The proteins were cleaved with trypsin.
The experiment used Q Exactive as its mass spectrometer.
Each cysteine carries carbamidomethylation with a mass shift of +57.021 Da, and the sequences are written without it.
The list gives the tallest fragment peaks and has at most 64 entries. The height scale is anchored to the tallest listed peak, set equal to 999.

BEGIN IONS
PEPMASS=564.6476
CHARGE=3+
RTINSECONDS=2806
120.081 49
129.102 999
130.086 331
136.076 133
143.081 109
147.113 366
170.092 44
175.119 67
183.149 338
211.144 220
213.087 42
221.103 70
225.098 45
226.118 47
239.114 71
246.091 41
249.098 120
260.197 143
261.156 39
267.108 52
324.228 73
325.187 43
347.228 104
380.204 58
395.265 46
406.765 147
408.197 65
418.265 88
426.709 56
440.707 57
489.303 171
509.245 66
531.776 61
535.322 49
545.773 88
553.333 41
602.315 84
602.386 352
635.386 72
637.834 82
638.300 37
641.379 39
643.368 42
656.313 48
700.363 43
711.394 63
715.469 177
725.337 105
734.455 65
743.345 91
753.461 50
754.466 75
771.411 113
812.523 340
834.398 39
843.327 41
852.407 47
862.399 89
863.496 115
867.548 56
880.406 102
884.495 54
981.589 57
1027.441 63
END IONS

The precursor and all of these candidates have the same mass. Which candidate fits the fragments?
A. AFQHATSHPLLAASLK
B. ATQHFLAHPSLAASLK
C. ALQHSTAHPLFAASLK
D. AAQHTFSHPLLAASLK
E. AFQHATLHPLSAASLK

D, that is, AAQHTFSHPLLAASLK. Looking at matched b and y ions, we get 16 for A, 9 for B, 7 for C, 20 for D and 8 for E.

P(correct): 0.99
Peak identities: 120.08 [imm F] | 129.10 [y1-H2O] | 130.09 [y1-NH3] | 143.08 [b2] | 147.11 [y1] | 183.15 [PL-CO internal] | 211.14 [PL internal] | 221.10 [HT-H2O internal] | 225.10 [SH internal] | 239.11 [HT internal] | 260.20 [y2] | 324.23 [PLL internal] | 347.23 [y3] | 380.20 [a4] | 395.27 [PLLA internal] | 406.77 [y8^2+] | 408.20 [b4] | 418.27 [y4] | 440.71 [b8^2+] | 489.30 [y5] | 509.25 [b5] | 545.77 [b10^2+] | 553.33 [PLLAAS internal] | 602.32 [b11^2+] | 602.39 [y6] | 637.83 [b12^2+] | 638.30 [b6-H2O] | 656.31 [b6] | 711.39 [y13^2+] | 715.47 [y7] | 725.34 [b7-H2O] | 743.35 [b7] | 812.52 [y8] | 852.41 [a8] | 862.40 [b8-H2O] | 880.41 [b8]